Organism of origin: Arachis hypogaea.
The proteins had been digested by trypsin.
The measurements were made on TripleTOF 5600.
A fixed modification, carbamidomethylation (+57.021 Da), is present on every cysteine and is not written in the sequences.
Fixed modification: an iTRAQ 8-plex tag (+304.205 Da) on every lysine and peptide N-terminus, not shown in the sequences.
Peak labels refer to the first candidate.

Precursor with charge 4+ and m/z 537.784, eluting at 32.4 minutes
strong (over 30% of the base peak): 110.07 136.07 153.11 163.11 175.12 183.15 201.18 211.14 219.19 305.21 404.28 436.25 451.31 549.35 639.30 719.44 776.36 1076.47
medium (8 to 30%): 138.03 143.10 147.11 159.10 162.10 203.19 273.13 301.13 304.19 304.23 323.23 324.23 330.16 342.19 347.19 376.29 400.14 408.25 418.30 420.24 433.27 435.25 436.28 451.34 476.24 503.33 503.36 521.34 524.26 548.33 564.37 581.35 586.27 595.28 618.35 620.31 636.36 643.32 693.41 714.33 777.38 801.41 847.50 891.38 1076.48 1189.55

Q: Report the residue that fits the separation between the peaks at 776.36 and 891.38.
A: The distance between the peaks is 115.02, which fits the residue mass of aspartate (D), 115.03.

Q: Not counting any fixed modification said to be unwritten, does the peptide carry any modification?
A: No, none to report.

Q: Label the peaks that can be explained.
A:
436.25: b1
110.07: immonium H
305.21: whole tag
136.07: immonium Y
639.30: y5
776.36: y6
175.12: y1
1076.48: y9
636.36: b3
1189.55: y10
347.19: y3
891.38: y7
595.28: y10^2+
408.25: a1
618.35: b3-18
476.24: y4
324.23: int(PLI)
643.32: y11-17^2+
586.27: y10-18^2+
521.34: a2

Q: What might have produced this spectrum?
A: MLSPLILGQDHYETAR 0.99

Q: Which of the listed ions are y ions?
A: y1, y3, y4, y5, y6, y7, y9 and y10.

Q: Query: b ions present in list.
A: b1 and b3.

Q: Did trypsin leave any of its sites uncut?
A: It has none.

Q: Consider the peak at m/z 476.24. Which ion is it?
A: mz=476.24; ion=y4; description=the last 4 residues (ETAR), charge 1+